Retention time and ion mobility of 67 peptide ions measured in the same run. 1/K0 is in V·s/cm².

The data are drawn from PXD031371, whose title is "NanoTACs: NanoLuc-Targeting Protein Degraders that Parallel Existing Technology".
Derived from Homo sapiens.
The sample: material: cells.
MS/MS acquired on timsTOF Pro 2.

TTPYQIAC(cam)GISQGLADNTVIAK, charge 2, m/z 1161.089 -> 1/K0 1.211, RT 102.2 min
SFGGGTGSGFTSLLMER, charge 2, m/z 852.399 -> 1/K0 1.062, RT 94.1 min
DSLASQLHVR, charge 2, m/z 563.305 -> 1/K0 0.891, RT 51.8 min
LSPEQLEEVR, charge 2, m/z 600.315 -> 1/K0 0.899, RT 64.1 min
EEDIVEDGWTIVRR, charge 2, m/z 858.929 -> 1/K0 1.092, RT 85.2 min
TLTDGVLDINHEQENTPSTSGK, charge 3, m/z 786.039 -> 1/K0 0.902, RT 67.2 min
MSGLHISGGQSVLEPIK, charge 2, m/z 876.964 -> 1/K0 1.079, RT 74.8 min
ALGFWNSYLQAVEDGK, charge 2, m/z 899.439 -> 1/K0 1.101, RT 105.1 min
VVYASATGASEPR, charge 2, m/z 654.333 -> 1/K0 0.982, RT 41.4 min
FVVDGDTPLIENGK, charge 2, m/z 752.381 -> 1/K0 0.993, RT 77.1 min
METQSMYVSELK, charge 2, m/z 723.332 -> 1/K0 0.969, RT 64.8 min
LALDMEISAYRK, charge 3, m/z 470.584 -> 1/K0 0.796, RT 72.6 min
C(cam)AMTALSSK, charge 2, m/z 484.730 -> 1/K0 0.803, RT 37.6 min
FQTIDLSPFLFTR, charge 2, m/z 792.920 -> 1/K0 1.032, RT 108.2 min
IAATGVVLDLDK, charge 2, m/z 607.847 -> 1/K0 0.903, RT 77.4 min
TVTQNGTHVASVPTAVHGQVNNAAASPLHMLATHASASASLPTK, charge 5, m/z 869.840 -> 1/K0 1.067, RT 80.0 min
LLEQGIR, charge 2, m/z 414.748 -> 1/K0 0.754, RT 44.4 min
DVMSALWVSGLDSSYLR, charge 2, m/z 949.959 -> 1/K0 1.122, RT 110.8 min
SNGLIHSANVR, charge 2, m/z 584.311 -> 1/K0 0.902, RT 35.0 min
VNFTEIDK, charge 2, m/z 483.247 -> 1/K0 0.792, RT 53.7 min
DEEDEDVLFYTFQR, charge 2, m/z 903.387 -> 1/K0 1.068, RT 99.7 min
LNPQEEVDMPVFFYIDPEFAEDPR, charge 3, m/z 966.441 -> 1/K0 0.965, RT 114.3 min
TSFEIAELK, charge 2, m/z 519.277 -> 1/K0 0.830, RT 71.1 min
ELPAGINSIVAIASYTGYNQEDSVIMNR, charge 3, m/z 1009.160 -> 1/K0 1.036, RT 110.3 min
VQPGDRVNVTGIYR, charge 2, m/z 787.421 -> 1/K0 1.016, RT 55.6 min
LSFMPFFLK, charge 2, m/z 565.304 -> 1/K0 0.851, RT 107.8 min
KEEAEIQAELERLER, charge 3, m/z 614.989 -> 1/K0 0.873, RT 74.2 min
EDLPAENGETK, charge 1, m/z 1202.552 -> 1/K0 1.530, RT 36.9 min
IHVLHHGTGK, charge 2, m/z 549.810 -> 1/K0 0.852, RT 10.9 min
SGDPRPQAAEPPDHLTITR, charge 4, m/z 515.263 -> 1/K0 0.855, RT 51.7 min
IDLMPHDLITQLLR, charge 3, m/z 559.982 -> 1/K0 0.797, RT 108.7 min
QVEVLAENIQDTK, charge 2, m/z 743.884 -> 1/K0 0.977, RT 62.5 min
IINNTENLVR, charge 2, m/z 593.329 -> 1/K0 0.872, RT 49.7 min
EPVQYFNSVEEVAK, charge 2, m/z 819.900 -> 1/K0 1.072, RT 79.7 min
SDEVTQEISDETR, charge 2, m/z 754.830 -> 1/K0 0.961, RT 56.5 min
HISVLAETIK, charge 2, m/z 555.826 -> 1/K0 0.872, RT 53.7 min
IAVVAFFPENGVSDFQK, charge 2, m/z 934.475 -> 1/K0 1.124, RT 99.7 min
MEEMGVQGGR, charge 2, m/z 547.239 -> 1/K0 0.825, RT 38.4 min
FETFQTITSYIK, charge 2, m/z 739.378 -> 1/K0 0.992, RT 94.8 min
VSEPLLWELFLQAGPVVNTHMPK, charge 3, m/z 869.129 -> 1/K0 1.017, RT 113.5 min
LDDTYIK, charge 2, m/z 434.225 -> 1/K0 0.787, RT 45.4 min
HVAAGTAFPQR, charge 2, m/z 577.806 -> 1/K0 0.881, RT 35.2 min
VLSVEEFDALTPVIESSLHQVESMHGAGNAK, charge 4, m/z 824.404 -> 1/K0 1.028, RT 109.5 min
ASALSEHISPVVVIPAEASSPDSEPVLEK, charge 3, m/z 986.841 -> 1/K0 1.037, RT 92.0 min
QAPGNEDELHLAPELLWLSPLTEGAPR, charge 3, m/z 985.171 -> 1/K0 1.007, RT 110.4 min
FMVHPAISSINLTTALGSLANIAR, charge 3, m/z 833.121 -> 1/K0 1.011, RT 110.3 min
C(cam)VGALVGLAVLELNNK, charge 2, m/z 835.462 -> 1/K0 1.143, RT 105.0 min
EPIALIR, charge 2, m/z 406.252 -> 1/K0 0.755, RT 61.6 min
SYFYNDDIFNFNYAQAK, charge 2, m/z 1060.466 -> 1/K0 1.167, RT 102.0 min
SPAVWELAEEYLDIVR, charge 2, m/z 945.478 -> 1/K0 1.127, RT 116.3 min
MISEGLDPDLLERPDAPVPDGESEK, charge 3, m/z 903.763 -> 1/K0 0.986, RT 89.5 min
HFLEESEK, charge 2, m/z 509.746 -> 1/K0 0.831, RT 32.2 min
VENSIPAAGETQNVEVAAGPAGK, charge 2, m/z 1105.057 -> 1/K0 1.210, RT 65.0 min
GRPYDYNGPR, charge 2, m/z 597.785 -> 1/K0 0.878, RT 36.4 min
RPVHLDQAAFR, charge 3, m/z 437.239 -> 1/K0 0.770, RT 40.7 min
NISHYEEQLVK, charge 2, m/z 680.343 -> 1/K0 0.986, RT 50.7 min
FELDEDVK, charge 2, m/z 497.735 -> 1/K0 0.830, RT 58.1 min
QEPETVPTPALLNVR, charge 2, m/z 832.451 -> 1/K0 1.040, RT 85.2 min
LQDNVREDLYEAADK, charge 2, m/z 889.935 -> 1/K0 1.071, RT 61.8 min
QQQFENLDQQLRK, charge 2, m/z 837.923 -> 1/K0 1.036, RT 54.2 min
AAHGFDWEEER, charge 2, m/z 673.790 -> 1/K0 0.938, RT 50.1 min
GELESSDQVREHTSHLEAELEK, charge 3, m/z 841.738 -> 1/K0 1.005, RT 63.6 min
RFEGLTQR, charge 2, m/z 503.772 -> 1/K0 0.822, RT 34.8 min
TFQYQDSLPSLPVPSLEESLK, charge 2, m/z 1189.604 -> 1/K0 1.241, RT 105.8 min
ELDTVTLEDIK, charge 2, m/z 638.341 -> 1/K0 0.913, RT 77.7 min
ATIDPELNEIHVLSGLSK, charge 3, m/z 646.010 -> 1/K0 0.867, RT 93.6 min
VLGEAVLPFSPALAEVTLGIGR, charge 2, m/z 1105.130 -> 1/K0 1.216, RT 114.4 min